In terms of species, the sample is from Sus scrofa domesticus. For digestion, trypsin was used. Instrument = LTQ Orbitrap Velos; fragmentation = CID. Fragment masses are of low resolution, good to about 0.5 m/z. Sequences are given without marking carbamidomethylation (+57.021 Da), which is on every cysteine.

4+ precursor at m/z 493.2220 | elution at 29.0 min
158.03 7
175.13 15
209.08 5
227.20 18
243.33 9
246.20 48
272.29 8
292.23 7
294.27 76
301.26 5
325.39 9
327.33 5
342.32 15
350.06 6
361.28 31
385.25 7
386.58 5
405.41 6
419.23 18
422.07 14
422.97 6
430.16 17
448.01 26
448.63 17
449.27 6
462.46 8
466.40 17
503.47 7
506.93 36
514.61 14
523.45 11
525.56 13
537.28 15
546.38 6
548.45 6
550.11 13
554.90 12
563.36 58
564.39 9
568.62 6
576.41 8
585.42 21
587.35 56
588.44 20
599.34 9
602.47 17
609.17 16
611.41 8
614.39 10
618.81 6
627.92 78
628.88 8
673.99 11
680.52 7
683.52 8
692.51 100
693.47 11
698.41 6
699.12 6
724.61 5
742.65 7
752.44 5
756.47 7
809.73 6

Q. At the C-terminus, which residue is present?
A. R, arginine.

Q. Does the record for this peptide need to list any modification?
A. Yes, it carries oxidation on M3.

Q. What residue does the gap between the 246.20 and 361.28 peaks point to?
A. That is a gap of 115.08, so it matches aspartate (D) (residue mass 115.03).

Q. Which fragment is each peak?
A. 175.13 = y1+ +R, 246.20 = y2+ +A, 361.28 = y3+ +D, 587.35 = y5+ +PE, 294.27 = y5++, 506.93 = b8++, 563.36 = b9++ +L, 627.92 = b10++ +E, 419.23 = b10+++, 692.51 = b11++ +E, 698.41 = y6-H2O+, 585.42 = y10-H2O++, 588.44 = y5+ iso1

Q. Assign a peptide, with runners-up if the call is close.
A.
  KPM[+15.9949]SWHDNLEEPEDAR [almost certain]

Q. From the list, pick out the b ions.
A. b8, b9, b10 and b11.

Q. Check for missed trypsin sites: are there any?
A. None present.

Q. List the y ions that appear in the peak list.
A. y1, y2, y3 and y5.

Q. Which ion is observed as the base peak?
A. m/z 692.51 is labelled b11++, which refers to the first 11 residues (KPMSWHDNLEE), charge 2+.